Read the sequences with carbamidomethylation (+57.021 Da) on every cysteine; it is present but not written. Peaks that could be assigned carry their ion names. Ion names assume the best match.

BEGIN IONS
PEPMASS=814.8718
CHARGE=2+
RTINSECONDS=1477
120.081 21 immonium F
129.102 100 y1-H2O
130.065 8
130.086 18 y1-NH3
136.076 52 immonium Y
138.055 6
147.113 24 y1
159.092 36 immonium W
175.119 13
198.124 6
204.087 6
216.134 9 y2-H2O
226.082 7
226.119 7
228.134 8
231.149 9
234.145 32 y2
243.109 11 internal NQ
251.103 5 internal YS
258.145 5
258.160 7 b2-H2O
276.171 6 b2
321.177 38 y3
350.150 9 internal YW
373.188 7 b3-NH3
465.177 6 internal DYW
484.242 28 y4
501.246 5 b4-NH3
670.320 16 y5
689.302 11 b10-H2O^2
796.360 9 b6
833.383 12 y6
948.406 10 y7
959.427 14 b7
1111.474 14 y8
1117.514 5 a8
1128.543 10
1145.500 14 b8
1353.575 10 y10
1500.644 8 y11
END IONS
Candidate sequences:
1. KFNQYDYWYSSK: 99%
Modifications: none
Calculated mass: 1627.7307 Da
Mass error: -1.0 ppm
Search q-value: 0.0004
Source protein: Protein AMR3 (PF3D7_1305100, Q8IER5)
Residues: 145-156
Taxon: Plasmodium falciparum
Observed mass: 1627.729 Da
Residues the ladder does not order: N3-Q4

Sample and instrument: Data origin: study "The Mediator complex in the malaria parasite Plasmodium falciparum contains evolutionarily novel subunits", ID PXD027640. Sample source (organism): Plasmodium falciparum 3D7. The study asks whether Plasmodium falciparum has a Mediator complex. It identifies interaction partners of the conserved Mediator subunit PfMed31 by co-immunoprecipitation of HA-tagged PfMed31 from parasites, followed by mass spectrometry. Only one pull-down run is deposited. Sample conditions: strain: 3D7; genotype: PfMed31 HA-tagged; treatment: bait: PfMed31-HA. Digest: trypsin. Instrument | Q Exactive.